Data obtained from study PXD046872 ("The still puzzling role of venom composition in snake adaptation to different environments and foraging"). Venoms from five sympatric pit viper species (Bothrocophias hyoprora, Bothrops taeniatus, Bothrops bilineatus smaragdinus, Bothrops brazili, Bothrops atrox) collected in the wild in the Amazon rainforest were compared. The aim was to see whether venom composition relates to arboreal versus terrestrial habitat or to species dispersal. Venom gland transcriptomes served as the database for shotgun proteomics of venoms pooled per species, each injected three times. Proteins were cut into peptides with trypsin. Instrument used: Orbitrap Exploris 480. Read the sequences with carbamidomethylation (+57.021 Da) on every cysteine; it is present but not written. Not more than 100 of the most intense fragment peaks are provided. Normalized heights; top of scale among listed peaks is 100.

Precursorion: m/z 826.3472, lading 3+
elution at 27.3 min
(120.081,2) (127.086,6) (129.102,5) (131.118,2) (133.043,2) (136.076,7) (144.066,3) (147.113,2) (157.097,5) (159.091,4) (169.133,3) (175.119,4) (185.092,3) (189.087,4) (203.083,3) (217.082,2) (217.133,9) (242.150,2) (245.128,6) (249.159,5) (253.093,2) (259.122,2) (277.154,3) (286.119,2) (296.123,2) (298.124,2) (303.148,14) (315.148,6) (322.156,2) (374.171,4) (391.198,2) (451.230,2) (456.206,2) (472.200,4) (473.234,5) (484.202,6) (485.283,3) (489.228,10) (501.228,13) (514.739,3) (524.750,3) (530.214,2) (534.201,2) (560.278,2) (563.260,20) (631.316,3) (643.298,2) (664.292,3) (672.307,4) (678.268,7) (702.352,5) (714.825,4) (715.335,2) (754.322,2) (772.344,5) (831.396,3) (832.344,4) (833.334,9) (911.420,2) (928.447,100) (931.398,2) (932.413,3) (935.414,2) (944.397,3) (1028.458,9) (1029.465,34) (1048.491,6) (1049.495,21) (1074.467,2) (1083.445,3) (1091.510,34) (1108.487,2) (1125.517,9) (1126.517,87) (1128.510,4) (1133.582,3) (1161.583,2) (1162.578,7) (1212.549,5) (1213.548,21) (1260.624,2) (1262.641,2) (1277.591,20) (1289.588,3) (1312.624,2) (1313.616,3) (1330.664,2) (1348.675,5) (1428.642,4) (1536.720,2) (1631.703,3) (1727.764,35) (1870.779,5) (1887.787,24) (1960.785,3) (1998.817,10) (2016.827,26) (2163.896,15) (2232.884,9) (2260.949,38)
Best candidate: DTPFECPSDWSTHRQYCYK 90%
Theoretical neutral mass: 2476.0212 Da
Mass error: -0.6 ppm
Explained intensity: 24%
Precursor neutral mass: 2476.020 Da
Specificity: one end was not made by the enzyme
Stretches of unproven order: D1-T2, P7-S8, W10-Y18
Labelled peaks: immonium F at 120.081, y1-H2O at 129.102, immonium C(cam) at 133.043, immonium Y at 136.076, y1 at 147.113, immonium W at 159.091, a2 at 189.087, b2 at 217.082, b3-H2O at 296.123, internal PFE at 374.171, internal PFEC at 534.201, y10++ at 714.825, y17+++ at 754.322, y11++ at 772.344, y14++ at 944.397, y10 at 1428.642, y13 at 1727.764, y14 at 1887.787, y15-H2O at 1998.817, y15 at 2016.827, y16 at 2163.896, y17 at 2260.949